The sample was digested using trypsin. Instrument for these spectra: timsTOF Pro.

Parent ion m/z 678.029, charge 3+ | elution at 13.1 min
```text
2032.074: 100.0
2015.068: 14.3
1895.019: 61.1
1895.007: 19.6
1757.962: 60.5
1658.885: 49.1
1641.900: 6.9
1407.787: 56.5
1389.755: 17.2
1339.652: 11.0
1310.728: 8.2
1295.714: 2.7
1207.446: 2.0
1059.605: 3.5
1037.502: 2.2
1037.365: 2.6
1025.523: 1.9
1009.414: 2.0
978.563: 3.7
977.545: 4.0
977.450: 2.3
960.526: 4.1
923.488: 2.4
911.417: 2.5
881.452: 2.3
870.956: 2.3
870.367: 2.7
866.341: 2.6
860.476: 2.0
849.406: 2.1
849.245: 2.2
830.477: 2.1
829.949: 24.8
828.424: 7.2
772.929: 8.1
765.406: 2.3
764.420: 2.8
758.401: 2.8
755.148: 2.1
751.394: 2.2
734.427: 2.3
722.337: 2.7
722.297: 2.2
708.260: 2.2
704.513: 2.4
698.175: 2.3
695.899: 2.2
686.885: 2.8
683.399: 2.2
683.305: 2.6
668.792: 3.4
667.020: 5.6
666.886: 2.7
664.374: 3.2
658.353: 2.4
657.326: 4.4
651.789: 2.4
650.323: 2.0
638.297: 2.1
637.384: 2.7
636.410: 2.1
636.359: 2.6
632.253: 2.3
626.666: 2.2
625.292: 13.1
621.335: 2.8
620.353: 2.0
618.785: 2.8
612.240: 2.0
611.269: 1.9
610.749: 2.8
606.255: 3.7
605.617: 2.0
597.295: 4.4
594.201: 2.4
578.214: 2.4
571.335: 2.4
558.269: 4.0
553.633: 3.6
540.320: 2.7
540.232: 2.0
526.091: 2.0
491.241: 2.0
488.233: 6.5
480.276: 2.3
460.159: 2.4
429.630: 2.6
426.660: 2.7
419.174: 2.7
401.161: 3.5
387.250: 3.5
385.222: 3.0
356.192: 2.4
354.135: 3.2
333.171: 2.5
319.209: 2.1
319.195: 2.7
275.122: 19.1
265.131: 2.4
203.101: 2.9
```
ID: HHVGGHPPHVGAGRPPLGPR
Conf.: probable
Alternative assignments: none found
Mods: none
Molecular formula: C90H138N34O21
Theoretical neutral mass: 2031.0776 Da
Intensity explained: 62%
Backbone bonds with an ion: 7 of 19
Protein: Alpha-2-HS-glycoprotein-like (LOC116058870, A0A8D0AE30)
Position in protein: 269-288
Neutral mass: 2031.065 Da
Peak assignments:
- 275.122: b2
- 488.233: b5
- 553.633: y17^3
- 597.295: a6
- 625.292: b6
- 722.337: b7
- 764.420: y15-17^2
- 772.929: y15^2
- 829.949: y17^2
- 870.956: y18-17^2
- 960.526: y10-17
- 977.545: y10
- 1037.502: b10-18
- 1059.605: y11-17
- 1310.728: y13
- 1407.787: y14
- 1658.885: y17
- 1757.962: y18
- 1895.019: y19
- 2032.074: precursor